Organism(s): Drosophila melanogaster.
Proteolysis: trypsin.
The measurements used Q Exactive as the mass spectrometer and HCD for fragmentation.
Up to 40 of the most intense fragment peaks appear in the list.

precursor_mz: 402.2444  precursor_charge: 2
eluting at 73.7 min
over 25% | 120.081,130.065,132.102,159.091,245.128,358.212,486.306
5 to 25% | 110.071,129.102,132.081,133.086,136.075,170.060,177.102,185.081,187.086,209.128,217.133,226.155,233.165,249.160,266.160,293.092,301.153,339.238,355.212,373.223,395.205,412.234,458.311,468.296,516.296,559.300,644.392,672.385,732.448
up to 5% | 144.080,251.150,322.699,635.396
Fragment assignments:
245.128 → b2 +MI
373.223 → b3 +K
486.306 → b4 +I
129.102 → y1-H2O
301.153 → y3-NH3
355.212 → b3-H2O
468.296 → b4-H2O
217.133 → a2
Peptide: MIKIGNK
Confidence: favoured
Measured neutral mass: 802.474 Da